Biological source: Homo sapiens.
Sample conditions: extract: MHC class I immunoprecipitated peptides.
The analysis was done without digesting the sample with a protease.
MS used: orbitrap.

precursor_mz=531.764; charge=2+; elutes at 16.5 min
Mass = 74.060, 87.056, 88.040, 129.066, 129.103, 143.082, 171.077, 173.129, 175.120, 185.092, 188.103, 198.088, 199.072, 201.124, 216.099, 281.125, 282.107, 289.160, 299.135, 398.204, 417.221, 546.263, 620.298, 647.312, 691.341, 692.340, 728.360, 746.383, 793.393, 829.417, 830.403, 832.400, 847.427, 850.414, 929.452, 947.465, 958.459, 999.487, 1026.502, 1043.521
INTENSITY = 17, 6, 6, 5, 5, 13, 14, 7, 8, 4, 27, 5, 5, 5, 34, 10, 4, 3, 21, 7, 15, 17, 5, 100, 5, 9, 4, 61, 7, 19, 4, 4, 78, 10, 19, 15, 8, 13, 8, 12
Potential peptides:
* NTTVTEQNR (near certain, 99%)
Modifications: none
Elemental formula: C41H71N15O18
Intensity explained: 71%
Backbone bonds with an ion: 7 of 8
Protein match: Protein CLEC16A (CLEC16A, Q2KHT3)
Organism: Homo sapiens
Observed mass: 1061.513 Da
What each peak is:
imm(T) 74.060
a(1) 87.056
int. TV-CO 173.129
y(1) 175.120
a(2) 188.103
b(2)-H2O 198.088
b(2)-NH3 199.072
int. TV 201.124
b(2) 216.099
y(2) 289.160
b(3)-H2O 299.135
b(4)-H2O 398.204
y(3) 417.221
y(4) 546.263
y(5) 647.312
y(6) 746.383
y(7)-H2O 829.417
y(7)-NH3 830.403
y(7) 847.427